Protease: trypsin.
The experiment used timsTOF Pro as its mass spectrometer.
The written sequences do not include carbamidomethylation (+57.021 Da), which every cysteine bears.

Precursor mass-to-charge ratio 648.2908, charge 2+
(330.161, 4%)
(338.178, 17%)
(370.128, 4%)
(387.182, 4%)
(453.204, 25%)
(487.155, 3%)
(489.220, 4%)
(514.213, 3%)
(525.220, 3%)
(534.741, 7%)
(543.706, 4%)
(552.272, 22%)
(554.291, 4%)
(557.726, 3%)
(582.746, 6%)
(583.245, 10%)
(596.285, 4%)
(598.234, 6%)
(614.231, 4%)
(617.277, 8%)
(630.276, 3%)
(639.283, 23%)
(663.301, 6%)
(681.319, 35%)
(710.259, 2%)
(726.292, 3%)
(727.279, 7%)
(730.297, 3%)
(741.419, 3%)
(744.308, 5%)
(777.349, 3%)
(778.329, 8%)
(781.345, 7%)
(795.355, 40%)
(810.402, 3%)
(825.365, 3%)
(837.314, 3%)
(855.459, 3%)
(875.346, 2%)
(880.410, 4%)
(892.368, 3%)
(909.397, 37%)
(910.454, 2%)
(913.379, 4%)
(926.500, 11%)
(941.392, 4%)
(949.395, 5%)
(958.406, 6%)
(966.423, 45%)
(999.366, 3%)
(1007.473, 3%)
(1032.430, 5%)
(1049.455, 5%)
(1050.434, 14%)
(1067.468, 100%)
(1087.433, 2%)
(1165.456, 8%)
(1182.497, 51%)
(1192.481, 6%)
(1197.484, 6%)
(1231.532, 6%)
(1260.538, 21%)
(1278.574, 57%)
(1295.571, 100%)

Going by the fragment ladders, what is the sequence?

The 2+ precursor at m/z 648.2908 corresponds to a neutral mass of 1294.567 Da.

Reading from the C-terminal end, the y series starts at water plus a proton (19.018):
y2 338.178: +319.160 = perhaps R + Y (order unknown)
y3 453.204: +115.026 = D
y4 552.272: +99.068 = V
y5 681.319: +129.047 = E
y6 795.355: +114.036 = N
y7 909.397: +114.042 = N
y8 966.423: +57.026 = G
y9 1067.468: +101.045 = T
y10 1182.497: +115.029 = D
From the final y ion to the full peptide (MH+): 113.08 = L/I

b ladder (N-terminus first), start = proton (1.007):
b(n) 330.161: +329.154 = a gap, left open
b(n) 387.182: +57.021 = G
b(n) 744.308: +357.126 = a gap, left open
b(n) 958.406: +214.098 = perhaps D + V (order unknown)
From the last b ion to the whole peptide (MH+ - H2O): 319.16 = perhaps R + Y (order unknown)

Putting the steps together: LDTGNNEVD(319.160 Da). This is not a full sequence. I and L are not distinguished.

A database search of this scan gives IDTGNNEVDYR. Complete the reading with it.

YR weighs 319.164, for the gap of 319.160.
Its calculated mass is 1294.579 Da, and the precursor gives 1294.567.

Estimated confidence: 99%
Annotated peaks: y2 at 338.178, y3 at 453.204, y4 at 552.272, y5 at 681.319, y6 at 795.355, y7 at 909.397, y8 at 966.423, y9 at 1067.468, y10 at 1182.497, b3 at 330.161, b4 at 387.182, b7 at 744.308, b9 at 958.406, y5-H2O at 663.301, y6-H2O at 777.349, y6-NH3 at 778.329, y7-NH3 at 892.368, y8-NH3 at 949.395, y9-H2O at 1049.455, y9-NH3 at 1050.434, y10-NH3 at 1165.456, y10-H2O 2+ at 582.746, y10-NH3 2+ at 583.245, b6-NH3 at 598.234, b7-H2O at 726.292, b7-NH3 at 727.279, b8-H2O at 825.365, b9-NH3 at 941.392, prec-H2O 2+ at 639.283, prec at 1295.571